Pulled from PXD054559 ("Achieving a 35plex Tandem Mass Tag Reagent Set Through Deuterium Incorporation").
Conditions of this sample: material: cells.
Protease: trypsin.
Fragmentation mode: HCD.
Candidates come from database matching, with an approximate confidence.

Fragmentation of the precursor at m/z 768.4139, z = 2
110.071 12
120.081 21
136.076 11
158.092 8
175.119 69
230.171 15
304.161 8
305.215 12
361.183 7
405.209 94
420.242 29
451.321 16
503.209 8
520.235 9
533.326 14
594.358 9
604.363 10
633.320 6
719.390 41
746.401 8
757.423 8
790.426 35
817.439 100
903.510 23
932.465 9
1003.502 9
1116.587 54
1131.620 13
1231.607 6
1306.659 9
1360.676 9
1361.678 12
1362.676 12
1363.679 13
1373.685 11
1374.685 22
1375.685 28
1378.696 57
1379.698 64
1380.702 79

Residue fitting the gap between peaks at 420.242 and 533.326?
The gap amounts to 113.084; the matching residue is leucine or isoleucine (L/I) at residue mass 113.084.

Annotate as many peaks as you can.
y1-17 (158.092), y1 (175.119), y2 (304.161), intact tag (305.215), y3 (405.209), b1 (420.242), y4-17 (503.209), y4 (520.235), b2 (533.326), b3 (604.363), y5 (633.320), b4 (719.390), y6 (746.401), b5 (790.426), y7 (817.439), b6 (903.510), y8 (932.465), y9 (1003.502), y10 (1116.587), b8 (1131.620)

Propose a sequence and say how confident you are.
[TMTpro]-DLADALLDTER
Assignment confidence: 0.99